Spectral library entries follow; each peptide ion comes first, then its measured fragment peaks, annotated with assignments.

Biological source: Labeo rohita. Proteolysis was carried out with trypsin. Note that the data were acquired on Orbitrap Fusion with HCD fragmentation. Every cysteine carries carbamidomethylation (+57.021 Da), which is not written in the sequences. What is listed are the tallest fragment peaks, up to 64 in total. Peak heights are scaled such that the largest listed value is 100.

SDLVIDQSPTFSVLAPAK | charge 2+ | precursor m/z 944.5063
120.080 [5.62] = F immonium
129.101 [5.25] = y1-H2O
136.074 [3.90]
147.112 [4.70] = y1
155.082 [2.84]
169.096 [4.42] = internal AP
173.462 [31.86]
173.481 [34.06]
175.118 [5.75]
185.163 [5.69] = internal LV-CO
203.065 [7.71] = b2
213.157 [9.69] = internal LV
218.148 [3.01] = y2
244.091 [5.11] = internal DQ
257.159 [5.23]
277.114 [2.80]
285.153 [4.66]
288.153 [7.65] = a3
315.200 [39.33] = y3
316.148 [100.00] = b3
328.184 [5.61] = internal DLV
369.214 [3.06] = y4-NH3
386.237 [19.45] = y4
387.222 [13.49] = a4
397.206 [4.02] = b4-H2O
415.215 [52.39] = b4
429.233 [4.03]
442.347 [2.86]
486.211 [2.96]
499.317 [9.78] = y5
528.301 [7.21] = b5
610.358 [3.51]
644.335 [2.94]
645.361 [3.67]
685.417 [7.92] = y7
698.370 [3.31]
716.391 [4.83]
757.451 [3.99]
761.584 [3.03]
785.406 [3.21]
794.372 [5.72]
858.424 [11.07]
913.528 [4.34]
957.459 [3.31]
975.469 [3.71]
1028.498 [3.45]
1030.583 [44.34] = y10
1046.510 [5.37]
1094.041 [4.21]
1117.613 [33.11] = y11
1141.580 [3.60]
1159.584 [3.72]
1176.620 [4.68]
1177.593 [3.51]
1196.544 [3.48]
1202.633 [4.84]
1227.129 [4.77]
1228.644 [10.61] = y12-NH3
1245.663 [14.53] = y12
1342.683 [3.48] = y13-H2O
1359.708 [3.14]
1360.699 [45.51] = y13
1473.779 [27.83] = y14
1475.739 [3.68]
ID confidence: 99%

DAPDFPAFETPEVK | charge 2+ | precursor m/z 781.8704
101.070 [5.56]
110.071 [9.53]
120.080 [23.58] = F immonium
129.101 [16.46] = y1-H2O
130.064 [5.89]
130.085 [5.44] = y1-NH3
136.074 [18.52]
147.111 [7.60] = y1
159.076 [8.24] = a2
159.091 [13.28]
169.096 [6.10]
173.463 [38.70]
173.482 [34.13]
175.118 [10.12]
183.148 [5.31]
185.091 [7.82]
187.070 [7.94] = b2
187.142 [7.16]
200.103 [8.03]
201.121 [6.90]
213.085 [71.68]
215.138 [6.66]
224.100 [6.78]
228.131 [5.49]
230.112 [8.70]
242.146 [5.12]
245.075 [6.56]
246.180 [5.03] = y2
249.158 [5.32]
286.138 [6.53]
332.158 [11.93]
337.182 [6.44]
360.152 [23.90] = internal PDF
360.196 [5.12]
472.273 [29.86] = y4
473.207 [4.88]
491.246 [5.37]
509.263 [10.38] = y9++
539.313 [6.22]
546.216 [5.11] = b5
573.322 [11.87] = y5
582.795 [5.66] = y10++
583.285 [7.03]
588.209 [5.04]
628.336 [6.45]
688.830 [14.43] = y12++
689.343 [8.39]
702.358 [7.25] = y6
738.379 [5.39]
805.393 [8.85]
849.430 [14.97] = y7
876.427 [23.84]
920.464 [12.12] = y8
963.536 [6.60]
976.444 [5.80]
999.496 [5.71] = y9-H2O
1017.514 [100.00] = y9
1032.513 [9.25]
1064.517 [15.28]
1065.550 [6.01]
1077.521 [6.79]
1164.578 [13.10] = y10
1279.619 [11.49] = y11
1376.660 [6.02] = y12
ID confidence: 99%

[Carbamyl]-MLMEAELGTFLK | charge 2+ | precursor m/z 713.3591
100.369 [4.32]
101.833 [4.84]
104.052 [13.00] = M immonium
112.191 [5.51]
112.222 [6.57]
120.080 [7.37] = F immonium
130.678 [7.87]
147.058 [17.69] = a1
147.112 [6.62] = y1
162.529 [7.99]
173.458 [12.93]
173.477 [100.00]
175.052 [44.90] = b1
176.053 [7.50]
217.135 [11.86]
288.135 [46.02] = b2
344.331 [9.04]
407.262 [9.51] = y3
419.175 [16.43] = b3
531.024 [7.97]
555.725 [8.31]
565.327 [12.89] = y5
585.507 [8.94]
678.411 [18.02] = y6
788.957 [9.20]
807.453 [9.52] = y7
878.492 [23.40] = y8
887.951 [10.21]
989.523 [11.36] = y9-H2O
1007.518 [28.22] = y9
1138.563 [22.99] = y10
1251.648 [12.40] = y11
ID confidence: 90%